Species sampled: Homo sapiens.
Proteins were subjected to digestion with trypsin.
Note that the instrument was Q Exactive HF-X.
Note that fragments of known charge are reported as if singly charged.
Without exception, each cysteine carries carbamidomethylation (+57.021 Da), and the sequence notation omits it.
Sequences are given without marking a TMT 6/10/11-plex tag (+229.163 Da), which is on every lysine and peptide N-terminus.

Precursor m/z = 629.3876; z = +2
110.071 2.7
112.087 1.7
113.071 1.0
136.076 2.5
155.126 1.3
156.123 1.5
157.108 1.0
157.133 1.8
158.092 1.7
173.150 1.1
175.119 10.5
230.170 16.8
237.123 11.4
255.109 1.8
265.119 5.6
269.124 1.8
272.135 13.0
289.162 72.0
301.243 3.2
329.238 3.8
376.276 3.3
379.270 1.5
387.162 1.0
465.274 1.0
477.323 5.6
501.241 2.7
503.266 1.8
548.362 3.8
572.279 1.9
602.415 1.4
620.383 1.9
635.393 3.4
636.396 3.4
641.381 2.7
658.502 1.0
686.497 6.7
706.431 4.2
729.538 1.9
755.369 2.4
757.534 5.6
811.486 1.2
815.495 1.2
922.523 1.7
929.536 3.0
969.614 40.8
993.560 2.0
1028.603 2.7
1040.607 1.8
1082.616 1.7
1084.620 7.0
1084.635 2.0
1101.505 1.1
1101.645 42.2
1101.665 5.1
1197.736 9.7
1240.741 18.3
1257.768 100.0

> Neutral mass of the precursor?
With 1.00728 as the proton mass, (m/z − 1.00728) × 2 = 1256.761 Da.

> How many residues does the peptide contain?
A total of 7 residues.

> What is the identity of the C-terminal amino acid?
R, arginine.

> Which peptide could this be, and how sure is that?
VKAPDNR, probability 98%

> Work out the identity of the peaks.
y1 at 175.12, y2 at 289.16, y4 at 501.24, y5 at 572.28, y6 at 929.54, y6(2+) at 465.27, b1 at 329.24, b2 at 686.50, b3 at 757.53, b5 at 969.61, y1-H2O at 157.11, y1-NH3 at 158.09, y2-NH3 at 272.14, y3-NH3 at 387.16, a1 at 301.24, a2 at 658.50, a3 at 729.54, precursor-H2O(2+) at 620.38, precursor at 1257.77, internal KAPD at 641.38, imm(R-NH3) at 112.09, intact tag at 230.17

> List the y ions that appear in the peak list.
y1, y2, y4, y5 and y6.

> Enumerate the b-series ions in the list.
b1, b2, b3 and b5.